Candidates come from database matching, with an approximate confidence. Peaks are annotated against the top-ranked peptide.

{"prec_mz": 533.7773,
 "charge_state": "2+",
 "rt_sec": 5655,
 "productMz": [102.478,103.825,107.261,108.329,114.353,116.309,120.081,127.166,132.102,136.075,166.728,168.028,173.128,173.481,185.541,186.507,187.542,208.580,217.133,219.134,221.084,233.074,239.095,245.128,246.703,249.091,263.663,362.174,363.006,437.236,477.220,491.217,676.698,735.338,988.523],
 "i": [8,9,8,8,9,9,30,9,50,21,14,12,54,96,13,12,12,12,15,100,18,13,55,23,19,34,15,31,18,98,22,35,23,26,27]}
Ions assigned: 120.081 -> immonium F, 132.102 -> y1, 219.134 -> y2, 249.091 -> b2, 362.174 -> b3, 491.217 -> b4, 735.338 -> b6
Leading candidate: M[+15.9949]TIEPFISL
Posterior probability: 0.99
Modified residues: oxidation on M1
Formula: C49H79N9O15S
Precursor error: -1.5 ppm
Intensity explained: 32%
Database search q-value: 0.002
Source protein: Tyrosine-protein phosphatase non-receptor type 13 (PTPN13, Q12923)
Protein positions: 546-554
Protein's organism: Homo sapiens
Precursor neutral mass: 1065.540 Da

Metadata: Material from Homo sapiens was analysed. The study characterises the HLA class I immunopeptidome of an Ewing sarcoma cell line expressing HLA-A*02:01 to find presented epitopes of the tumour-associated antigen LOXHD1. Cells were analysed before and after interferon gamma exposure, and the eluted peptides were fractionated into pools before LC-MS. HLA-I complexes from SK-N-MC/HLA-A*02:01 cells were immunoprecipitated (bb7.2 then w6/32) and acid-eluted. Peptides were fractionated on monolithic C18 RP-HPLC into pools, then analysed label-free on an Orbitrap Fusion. Experimental condition: run type: fraction series; strain: SK-N-MC expressing HLA-A*02:01; material: cells; health: Ewing sarcoma; treatment: untreated; extract: HLA class I peptides (bb7.2 immunoprecipitation); fraction: 10. Protease treatment was omitted before the peptides were measured. Analysis was carried out on Orbitrap Fusion.